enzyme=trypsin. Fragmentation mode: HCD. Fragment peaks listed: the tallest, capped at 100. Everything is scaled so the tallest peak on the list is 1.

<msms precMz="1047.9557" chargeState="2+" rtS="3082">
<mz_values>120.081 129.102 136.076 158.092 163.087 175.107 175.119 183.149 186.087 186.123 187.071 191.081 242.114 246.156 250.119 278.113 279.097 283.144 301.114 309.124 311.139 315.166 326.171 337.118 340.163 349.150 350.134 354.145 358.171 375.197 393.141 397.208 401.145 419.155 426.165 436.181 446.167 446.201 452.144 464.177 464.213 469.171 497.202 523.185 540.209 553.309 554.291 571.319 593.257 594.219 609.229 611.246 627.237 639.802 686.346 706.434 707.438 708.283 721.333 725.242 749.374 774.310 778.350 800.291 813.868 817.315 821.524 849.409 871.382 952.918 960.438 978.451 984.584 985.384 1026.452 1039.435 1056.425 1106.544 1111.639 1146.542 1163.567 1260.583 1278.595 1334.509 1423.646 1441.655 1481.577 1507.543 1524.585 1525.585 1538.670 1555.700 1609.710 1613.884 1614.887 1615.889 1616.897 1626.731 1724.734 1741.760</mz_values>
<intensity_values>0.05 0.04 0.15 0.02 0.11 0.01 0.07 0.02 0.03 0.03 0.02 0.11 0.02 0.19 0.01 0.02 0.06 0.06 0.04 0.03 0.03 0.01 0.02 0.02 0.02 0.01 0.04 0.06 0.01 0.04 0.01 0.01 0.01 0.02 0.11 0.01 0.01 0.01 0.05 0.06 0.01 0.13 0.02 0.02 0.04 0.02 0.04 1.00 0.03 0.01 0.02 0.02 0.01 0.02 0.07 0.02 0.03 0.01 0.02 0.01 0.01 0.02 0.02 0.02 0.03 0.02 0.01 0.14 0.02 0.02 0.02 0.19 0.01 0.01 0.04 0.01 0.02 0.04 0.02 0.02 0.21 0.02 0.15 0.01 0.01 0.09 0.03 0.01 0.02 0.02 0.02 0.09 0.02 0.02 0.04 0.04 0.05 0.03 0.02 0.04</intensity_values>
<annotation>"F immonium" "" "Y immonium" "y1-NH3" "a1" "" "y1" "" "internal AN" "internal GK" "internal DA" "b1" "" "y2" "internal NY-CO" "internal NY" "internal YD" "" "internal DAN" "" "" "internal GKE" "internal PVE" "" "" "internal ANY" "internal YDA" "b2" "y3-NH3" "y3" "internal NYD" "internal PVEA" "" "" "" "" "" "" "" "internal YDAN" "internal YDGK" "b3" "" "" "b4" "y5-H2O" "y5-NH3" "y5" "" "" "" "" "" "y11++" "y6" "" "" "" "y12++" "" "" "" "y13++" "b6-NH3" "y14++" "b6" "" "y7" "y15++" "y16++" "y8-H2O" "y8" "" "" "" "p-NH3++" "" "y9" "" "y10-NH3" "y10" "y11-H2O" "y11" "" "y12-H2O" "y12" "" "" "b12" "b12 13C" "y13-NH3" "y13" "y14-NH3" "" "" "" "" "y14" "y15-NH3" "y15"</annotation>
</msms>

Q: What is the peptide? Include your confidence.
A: [Carbamyl]-FYDANYDGKEYDPVEAR
Match confidence: 99%

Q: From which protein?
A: Microtubule-associated protein RP/EB family member 2 (MAPRE2, Q15555), residues 157 to 173.